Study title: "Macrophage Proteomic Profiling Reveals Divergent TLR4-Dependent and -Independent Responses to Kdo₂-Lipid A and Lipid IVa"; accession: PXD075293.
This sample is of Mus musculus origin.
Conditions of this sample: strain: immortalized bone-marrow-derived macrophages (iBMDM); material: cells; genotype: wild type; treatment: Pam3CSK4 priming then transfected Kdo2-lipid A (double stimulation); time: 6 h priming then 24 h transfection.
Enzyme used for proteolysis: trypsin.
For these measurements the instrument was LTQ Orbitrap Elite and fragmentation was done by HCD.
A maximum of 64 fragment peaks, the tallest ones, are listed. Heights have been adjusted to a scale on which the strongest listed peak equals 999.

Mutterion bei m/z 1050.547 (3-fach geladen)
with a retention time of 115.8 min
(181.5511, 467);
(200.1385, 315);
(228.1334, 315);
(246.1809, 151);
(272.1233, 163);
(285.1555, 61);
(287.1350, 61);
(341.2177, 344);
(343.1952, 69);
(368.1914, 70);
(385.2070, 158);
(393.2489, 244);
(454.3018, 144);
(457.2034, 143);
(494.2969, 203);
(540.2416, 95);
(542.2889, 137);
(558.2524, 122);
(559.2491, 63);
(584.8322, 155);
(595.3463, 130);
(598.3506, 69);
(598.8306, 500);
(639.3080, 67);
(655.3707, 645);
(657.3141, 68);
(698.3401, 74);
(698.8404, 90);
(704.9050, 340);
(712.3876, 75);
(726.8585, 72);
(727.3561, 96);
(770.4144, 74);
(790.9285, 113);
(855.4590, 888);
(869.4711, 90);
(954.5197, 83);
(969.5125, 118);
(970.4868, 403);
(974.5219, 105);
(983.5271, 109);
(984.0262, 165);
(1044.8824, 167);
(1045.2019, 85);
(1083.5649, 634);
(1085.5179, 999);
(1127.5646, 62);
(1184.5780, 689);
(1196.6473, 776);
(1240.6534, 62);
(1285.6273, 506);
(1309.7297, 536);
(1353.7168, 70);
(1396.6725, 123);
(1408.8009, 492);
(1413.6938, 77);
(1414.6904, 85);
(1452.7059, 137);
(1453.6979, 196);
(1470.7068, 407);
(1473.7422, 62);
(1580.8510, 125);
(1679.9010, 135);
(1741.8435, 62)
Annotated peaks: a2 = 200.1385, b2 = 228.1334, y2 = 246.1809, int(VGD) = 272.1233, int(VGQ) = 285.1555, int(GQT) = 287.1350, b3 = 341.2177, int(LVGD) = 385.2070, y3 = 393.2489, b4 = 454.3018, y4 = 494.2969, b9^2 = 542.2889, y5 = 595.3463, b10^2 = 598.8306, b11^2 = 655.3707, y12-18^2 = 698.3401, y12-17^2 = 698.8404, b12^2 = 704.9050, b6 = 712.3876, y13-18^2 = 726.8585, y13-18^2 13C = 727.3561, b14^2 = 790.9285, y7 = 855.4590, b8 = 954.5197, y8 = 970.4868, b18-18^2 = 974.5219, b18^2 = 983.5271, b18^2 13C = 984.0262, b9 = 1083.5649, y9 = 1085.5179, y10 = 1184.5780, b10 = 1196.6473, y11 = 1285.6273, b11 = 1309.7297, y12-17 = 1396.6725, b12 = 1408.8009, y12 = 1413.6938, y12 13C = 1414.6904, y13 = 1470.7068, b14 = 1580.8510
Candidate sequences:
1. NIILEEGK[Carbamidomethyl]EILVGDVGQTVDDPYTTFVK [weak]
2. NIILEEGKE[Carbamidomethyl]ILVGDVGQTVDDPYTTFVK [very weak]
Observed mass: 3148.619 Da